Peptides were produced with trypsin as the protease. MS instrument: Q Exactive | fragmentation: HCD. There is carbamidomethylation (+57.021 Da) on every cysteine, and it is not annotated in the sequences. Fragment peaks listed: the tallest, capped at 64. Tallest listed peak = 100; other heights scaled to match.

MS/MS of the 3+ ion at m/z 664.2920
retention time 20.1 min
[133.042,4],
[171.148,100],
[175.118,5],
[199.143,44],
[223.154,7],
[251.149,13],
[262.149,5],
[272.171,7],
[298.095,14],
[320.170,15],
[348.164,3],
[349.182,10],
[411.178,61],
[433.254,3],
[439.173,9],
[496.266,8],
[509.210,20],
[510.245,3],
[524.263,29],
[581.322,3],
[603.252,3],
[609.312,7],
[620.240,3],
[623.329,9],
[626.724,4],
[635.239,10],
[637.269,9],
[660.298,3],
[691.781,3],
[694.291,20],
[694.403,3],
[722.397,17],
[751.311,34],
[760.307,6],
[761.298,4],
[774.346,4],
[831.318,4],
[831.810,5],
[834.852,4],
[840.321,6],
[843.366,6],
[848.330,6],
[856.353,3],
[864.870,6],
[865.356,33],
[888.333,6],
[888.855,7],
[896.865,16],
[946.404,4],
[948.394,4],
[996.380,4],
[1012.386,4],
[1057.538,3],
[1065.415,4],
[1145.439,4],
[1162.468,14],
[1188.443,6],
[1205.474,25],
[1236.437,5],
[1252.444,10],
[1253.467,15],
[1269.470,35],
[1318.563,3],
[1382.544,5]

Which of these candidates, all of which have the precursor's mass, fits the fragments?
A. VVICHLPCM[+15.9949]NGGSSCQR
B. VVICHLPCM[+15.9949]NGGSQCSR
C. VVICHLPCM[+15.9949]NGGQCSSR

C = VVICHLPCM[+15.9949]NGGQCSSR. Number of matched b and y ions: 17 for A, 18 for B and 20 for C.

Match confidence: secure
Peak assignments:
133.042	imm(C(cam))
171.148	a2
175.118	y1
199.143	b2
223.154	int HL-CO
251.149	int HL
262.149	y2
298.095	int CH
349.182	y3
411.178	int ICH
509.210	y4
510.245	int VICH
524.263	int ICHL
581.322	a5
609.312	b5
620.240	y5-NH3
626.724	y11-NH3++
635.239	y11++
637.269	y5
691.781	y12++
694.291	y6
694.403	a6
722.397	b6
751.311	y7
760.307	y13++
831.318	y14-H2O++
831.810	y14-NH3++
840.321	y14++
848.330	y8-NH3
856.353	b15-H2O++
864.870	y15-CH4SO++
865.356	y8
896.865	y15++
946.404	y16++
948.394	y9-CH4SO
1012.386	y9
1205.474	y11-CH4SO
1252.444	y11-NH3
1269.470	y11
1318.563	y12-CH4SO
1382.544	y12